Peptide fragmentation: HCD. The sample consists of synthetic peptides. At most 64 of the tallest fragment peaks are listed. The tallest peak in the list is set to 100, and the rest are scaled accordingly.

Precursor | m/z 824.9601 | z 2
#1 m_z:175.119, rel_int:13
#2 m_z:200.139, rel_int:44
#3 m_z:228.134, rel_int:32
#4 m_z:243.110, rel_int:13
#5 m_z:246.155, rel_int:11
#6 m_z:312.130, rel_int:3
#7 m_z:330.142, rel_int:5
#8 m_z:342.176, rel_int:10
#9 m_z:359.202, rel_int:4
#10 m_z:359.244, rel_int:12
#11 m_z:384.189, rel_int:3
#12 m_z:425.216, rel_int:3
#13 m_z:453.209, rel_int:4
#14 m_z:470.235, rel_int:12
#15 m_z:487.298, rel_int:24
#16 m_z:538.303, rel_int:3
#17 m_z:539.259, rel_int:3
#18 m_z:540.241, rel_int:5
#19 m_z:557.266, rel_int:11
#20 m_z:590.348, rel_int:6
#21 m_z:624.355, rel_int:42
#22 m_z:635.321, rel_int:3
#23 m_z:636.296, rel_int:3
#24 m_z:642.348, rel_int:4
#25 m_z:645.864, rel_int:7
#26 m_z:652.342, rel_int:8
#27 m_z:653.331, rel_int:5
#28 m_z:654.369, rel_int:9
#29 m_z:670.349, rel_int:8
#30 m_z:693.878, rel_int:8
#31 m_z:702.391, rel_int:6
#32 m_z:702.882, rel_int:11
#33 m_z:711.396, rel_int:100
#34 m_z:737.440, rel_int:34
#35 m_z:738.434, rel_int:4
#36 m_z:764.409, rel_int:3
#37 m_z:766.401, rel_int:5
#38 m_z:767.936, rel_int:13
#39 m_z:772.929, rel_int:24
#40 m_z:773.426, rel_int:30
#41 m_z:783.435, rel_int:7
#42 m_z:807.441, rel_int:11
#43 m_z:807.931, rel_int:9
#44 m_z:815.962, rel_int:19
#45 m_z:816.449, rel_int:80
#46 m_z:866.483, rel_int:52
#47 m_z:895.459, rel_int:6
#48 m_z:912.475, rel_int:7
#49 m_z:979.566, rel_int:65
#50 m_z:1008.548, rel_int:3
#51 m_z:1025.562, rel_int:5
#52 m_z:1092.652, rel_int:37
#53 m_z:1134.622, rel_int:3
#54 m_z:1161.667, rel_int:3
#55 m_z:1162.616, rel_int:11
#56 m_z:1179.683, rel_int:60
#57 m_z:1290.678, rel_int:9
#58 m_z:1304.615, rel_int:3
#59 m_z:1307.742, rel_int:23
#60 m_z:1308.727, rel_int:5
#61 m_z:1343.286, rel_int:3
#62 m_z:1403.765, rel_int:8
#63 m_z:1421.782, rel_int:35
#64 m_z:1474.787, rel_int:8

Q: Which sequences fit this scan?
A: NINQSLLELHQLAR
Posterior probability: 0.99

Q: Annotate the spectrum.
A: y1 = 175.12; a2 = 200.14; b2 = 228.13; internal NQ = 243.11; y2 = 246.16; internal NQS-H2O = 312.13; internal NQS = 330.14; b3 = 342.18; b4-NH3 = 453.21; b4 = 470.24; y4 = 487.30; b5-H2O = 539.26; b5-NH3 = 540.24; b5 = 557.27; y10^2+ = 590.35; y5 = 624.36; y11-NH3^2+ = 645.86; b6-H2O = 652.34; y11^2+ = 654.37; b6 = 670.35; b12^2+ = 702.39; y12-NH3^2+ = 702.88; y12^2+ = 711.40; y6 = 737.44; b7-NH3 = 766.40; y13^2+ = 767.94; b7 = 783.44; prec-NH3^2+ = 816.45; y7 = 866.48; b8 = 912.48; y8 = 979.57; b9 = 1025.56; y9 = 1092.65; a10 = 1134.62; y10-H2O = 1161.67; b10 = 1162.62; y10 = 1179.68; b11 = 1290.68; y11 = 1307.74; b12 = 1403.77; y12 = 1421.78; b13 = 1474.79